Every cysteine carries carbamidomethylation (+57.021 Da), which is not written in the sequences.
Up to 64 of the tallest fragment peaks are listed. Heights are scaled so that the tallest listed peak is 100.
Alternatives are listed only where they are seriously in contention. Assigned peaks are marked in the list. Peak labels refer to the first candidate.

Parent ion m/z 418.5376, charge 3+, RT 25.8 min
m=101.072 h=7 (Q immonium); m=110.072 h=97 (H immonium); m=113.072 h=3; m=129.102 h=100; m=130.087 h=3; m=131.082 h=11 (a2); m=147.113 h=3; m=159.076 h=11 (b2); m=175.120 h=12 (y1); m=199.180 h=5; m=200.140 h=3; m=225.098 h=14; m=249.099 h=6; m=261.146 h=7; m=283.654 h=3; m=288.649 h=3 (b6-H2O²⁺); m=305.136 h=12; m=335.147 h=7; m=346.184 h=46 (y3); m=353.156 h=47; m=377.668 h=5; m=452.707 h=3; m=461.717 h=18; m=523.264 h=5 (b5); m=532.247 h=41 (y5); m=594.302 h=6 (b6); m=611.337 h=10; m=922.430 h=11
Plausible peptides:
- GTQHVAQDAGNR 99%
Formula: C49H80N20O19 | Theoretical neutral mass: 1252.5909 Da | Mass error: +0.1 ppm | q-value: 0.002 | Protein match: Cold-shock protein (PP_1209, Q88NJ8) | Species: Pseudomonas putida

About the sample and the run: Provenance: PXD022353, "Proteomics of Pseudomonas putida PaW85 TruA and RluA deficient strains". Sample species: Pseudomonas putida KT2440. The sample: strain: PaW85 (KT2440 isogenic); material: whole cells; genotype: rluA deletion; medium: M9 glucose + casamino acids; time: mid-log phase. Digestion was done with trypsin. These spectra were measured on LTQ Orbitrap XL.